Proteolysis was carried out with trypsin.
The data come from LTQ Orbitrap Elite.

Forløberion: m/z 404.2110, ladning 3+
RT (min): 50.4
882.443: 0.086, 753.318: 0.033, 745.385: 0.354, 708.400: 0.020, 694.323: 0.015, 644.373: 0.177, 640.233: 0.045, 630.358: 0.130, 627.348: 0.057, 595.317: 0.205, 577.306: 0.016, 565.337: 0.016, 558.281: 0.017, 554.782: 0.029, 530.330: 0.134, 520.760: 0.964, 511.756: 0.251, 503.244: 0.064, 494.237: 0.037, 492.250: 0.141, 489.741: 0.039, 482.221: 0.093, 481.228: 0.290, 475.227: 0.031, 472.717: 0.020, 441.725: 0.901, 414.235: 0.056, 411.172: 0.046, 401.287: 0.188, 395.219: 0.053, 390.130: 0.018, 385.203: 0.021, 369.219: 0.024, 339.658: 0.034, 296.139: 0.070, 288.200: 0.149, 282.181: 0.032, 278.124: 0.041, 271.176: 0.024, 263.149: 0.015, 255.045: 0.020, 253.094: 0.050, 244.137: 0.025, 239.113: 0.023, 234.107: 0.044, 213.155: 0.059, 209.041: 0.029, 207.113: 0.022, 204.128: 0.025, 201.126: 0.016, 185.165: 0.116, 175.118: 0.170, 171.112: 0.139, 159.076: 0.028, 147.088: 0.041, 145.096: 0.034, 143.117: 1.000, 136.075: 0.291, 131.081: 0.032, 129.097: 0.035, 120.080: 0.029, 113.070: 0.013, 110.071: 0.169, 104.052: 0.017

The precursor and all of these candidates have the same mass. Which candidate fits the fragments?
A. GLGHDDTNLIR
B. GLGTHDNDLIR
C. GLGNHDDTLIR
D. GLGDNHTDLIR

B; GLGTHDNDLIR. Compare the matched b and y ions: 7 for A, 11 for B, 7 for C and 7 for D.

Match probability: 99%
Identified fragments: imm H (110.07); internal GT-CO (131.08); a2 (143.12); internal GT (159.08); b2 (171.11); y1 (175.12); internal TH (239.11); internal HD (253.09); y2-NH3 (271.18); y2 (288.20); y10³⁺ (385.20); y3 (401.29); y7²⁺ (441.73); y8²⁺ (492.25); y9-H2O²⁺ (511.76); y9²⁺ (520.76); y10²⁺ (577.31); y5 (630.36); y6 (745.39); y7 (882.44)